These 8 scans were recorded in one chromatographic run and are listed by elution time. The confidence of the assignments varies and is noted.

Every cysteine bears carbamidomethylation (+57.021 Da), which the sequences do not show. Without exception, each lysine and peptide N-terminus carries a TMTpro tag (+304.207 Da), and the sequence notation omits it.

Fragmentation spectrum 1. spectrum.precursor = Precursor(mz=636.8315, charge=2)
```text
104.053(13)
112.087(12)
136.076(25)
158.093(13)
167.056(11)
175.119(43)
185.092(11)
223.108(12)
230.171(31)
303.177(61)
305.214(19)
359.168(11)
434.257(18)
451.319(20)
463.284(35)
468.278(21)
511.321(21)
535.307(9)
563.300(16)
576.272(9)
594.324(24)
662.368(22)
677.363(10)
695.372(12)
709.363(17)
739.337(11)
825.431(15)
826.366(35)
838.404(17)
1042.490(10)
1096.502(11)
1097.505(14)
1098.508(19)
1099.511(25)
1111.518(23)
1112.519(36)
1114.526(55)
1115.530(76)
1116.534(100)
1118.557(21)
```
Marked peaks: y1 175.12, imm. Y 136.08, b3 662.37, whole tag 305.21, b1 434.26, y8 838.40, y7 709.36, b2 563.30, b4 825.43, y1-NH3 158.09, imm. R-NH3 112.09, y4-NH3 359.17, a2 535.31
Top candidate: EEVYAGGSR selected as M+1 (prob. 99%)
Modified residues: only the fixed ones | Bonds covered: 5 of 8

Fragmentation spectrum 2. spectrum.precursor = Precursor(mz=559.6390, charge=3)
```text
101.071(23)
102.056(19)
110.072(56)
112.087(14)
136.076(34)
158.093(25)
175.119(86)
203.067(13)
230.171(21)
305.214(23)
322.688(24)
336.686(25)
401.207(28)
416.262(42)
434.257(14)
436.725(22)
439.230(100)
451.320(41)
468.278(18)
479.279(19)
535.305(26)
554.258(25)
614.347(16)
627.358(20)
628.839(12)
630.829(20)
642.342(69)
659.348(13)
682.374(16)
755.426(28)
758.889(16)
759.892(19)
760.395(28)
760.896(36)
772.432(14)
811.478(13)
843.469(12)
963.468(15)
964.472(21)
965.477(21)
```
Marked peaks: y1 175.12, y3 416.26, y1-NH3 158.09, imm. Q 101.07, whole tag 305.21, b8²⁺ 630.83, imm. E 102.06, imm. R-NH3 112.09, y6 772.43, y5 659.35, y10²⁺ 628.84, y7 843.47
Top candidate: DREQALQDQLR selected as M+1 (prob. 99%)
Modified residues: only the fixed ones | Bonds covered: 6 of 10

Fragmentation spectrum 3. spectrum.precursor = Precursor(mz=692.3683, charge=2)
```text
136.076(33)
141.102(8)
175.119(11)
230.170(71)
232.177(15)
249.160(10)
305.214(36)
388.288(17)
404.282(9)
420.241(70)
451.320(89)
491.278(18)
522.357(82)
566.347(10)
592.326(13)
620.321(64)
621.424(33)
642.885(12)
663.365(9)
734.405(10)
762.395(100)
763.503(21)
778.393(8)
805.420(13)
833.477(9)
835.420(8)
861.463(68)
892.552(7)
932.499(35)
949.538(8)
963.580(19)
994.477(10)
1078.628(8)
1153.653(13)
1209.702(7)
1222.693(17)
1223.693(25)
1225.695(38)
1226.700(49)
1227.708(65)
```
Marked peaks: whole tag 305.21, imm. Y 136.08, y6 805.42, y1 175.12, b5 835.42
Top candidate: ASDQEIYPR selected as M+1 (prob. 50%)

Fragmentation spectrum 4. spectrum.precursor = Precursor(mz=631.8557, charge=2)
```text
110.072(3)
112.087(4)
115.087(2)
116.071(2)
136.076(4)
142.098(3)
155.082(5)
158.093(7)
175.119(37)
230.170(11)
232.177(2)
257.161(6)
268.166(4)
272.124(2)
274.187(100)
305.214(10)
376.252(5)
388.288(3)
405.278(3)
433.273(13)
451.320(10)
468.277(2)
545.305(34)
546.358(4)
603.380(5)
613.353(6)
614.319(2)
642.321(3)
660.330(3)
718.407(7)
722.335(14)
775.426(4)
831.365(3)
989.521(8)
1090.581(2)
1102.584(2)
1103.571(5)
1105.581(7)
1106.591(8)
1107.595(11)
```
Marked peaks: y2 274.19, y1 175.12, y5 545.31, b1 433.27, whole tag 305.21, b7 989.52, b4 718.41, y1-NH3 158.09, y2-NH3 257.16, b3 603.38, b2 546.36, imm. R-NH3 112.09, b5 775.43, y6 660.33, a1 405.28, y6-H2O 642.32, internal N[+0.9840]GV 272.12
Top candidate: QLGN[+0.9840]GVDVR (prob. 99%)
Modified residues: deamidation on N4 | Bonds covered: 7 of 8

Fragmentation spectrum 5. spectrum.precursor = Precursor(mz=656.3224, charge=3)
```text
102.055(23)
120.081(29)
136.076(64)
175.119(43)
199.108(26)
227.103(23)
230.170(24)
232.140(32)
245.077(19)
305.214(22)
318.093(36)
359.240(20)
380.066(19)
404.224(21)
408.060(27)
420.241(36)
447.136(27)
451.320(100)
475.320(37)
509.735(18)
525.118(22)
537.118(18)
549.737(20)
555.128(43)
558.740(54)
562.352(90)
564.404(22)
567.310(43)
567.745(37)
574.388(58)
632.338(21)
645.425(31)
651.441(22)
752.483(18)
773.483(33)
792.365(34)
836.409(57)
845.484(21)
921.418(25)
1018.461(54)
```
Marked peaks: b5 836.41, y9 1018.46, y1 175.12, b2 567.31, b1 420.24, y7 792.37, imm. F 120.08, imm. E 102.06, whole tag 305.21, y6 632.34, y3 359.24, y9²⁺ 509.74
Top candidate: DFPN[+0.9840]GIPECGTDALR (prob. 95%)
Modified residues: deamidation on N4 | Bonds covered: 8 of 14

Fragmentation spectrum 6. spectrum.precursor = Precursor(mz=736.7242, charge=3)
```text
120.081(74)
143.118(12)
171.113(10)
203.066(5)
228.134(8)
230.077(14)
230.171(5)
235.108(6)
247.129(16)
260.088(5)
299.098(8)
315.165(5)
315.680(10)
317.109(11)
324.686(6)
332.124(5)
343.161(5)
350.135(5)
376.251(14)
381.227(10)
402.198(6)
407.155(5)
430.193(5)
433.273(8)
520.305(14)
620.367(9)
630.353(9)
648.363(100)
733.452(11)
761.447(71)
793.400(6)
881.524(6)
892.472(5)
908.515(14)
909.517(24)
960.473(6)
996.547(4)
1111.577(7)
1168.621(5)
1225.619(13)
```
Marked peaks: b5 793.40, y8 960.47, b6 892.47
Top candidate: SDGTQVLEISQEELAQR selected as M+1 (prob. 60%)

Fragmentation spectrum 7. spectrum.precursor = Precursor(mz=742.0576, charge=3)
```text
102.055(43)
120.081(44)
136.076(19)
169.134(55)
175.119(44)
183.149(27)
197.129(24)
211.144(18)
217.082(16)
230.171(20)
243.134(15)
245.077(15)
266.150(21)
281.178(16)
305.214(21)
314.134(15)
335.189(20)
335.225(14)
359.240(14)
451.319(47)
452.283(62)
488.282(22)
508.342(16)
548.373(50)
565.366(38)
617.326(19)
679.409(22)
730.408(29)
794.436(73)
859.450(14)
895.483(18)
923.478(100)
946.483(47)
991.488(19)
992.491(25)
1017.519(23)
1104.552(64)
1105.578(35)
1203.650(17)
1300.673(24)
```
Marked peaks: b5 923.48, b4 794.44, y10 1104.55, b1 452.28, internal PV-CO 169.13, y8 946.48, y1 175.12, imm. F 120.08, imm. E 102.06, b2 565.37, y6 730.41, internal PV 197.13, y12 1300.67, y9 1017.52, b3 679.41, y4 488.28, whole tag 305.21, y5 617.33, a5 895.48, internal SE 217.08, internal DE 245.08, internal EL 243.13, y7 859.45, y3 359.24
Top candidate: FLNDEPVSASELEEAIR selected as M+1 (prob. 99%)
Modified residues: only the fixed ones | Bonds covered: 14 of 16

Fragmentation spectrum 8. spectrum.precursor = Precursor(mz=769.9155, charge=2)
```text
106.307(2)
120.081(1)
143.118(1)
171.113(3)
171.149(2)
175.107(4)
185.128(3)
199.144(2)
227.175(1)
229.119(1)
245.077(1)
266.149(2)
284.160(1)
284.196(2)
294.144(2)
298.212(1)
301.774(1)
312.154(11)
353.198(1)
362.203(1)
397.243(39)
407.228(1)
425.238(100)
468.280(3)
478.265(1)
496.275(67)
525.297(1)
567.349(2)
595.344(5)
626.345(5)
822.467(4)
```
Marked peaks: b3 626.35, b5 822.47, y2-H2O 229.12, b2 525.30
Top candidate: GYTPVLDELLD (prob. 60%)

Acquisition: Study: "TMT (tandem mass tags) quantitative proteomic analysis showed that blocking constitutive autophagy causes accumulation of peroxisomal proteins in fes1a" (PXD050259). Species sampled: Arabidopsis thaliana. The study asks how autophagy contributes to acquired thermotolerance in Arabidopsis lacking the HSP70 co-chaperone FES1a. atg7 and atg7 fes1a seedlings were heat-acclimated, exposed to lethal heat stress and allowed to recover for 24 h, with unstressed seedlings as controls, in three biological replicates. Proteomes were compared by TMT quantitative proteomics. Sample details: material: seedlings; medium: MS solid medium. Digestion enzyme: trypsin. Precursors were fragmented using HCD; instrument: Q Exactive HF.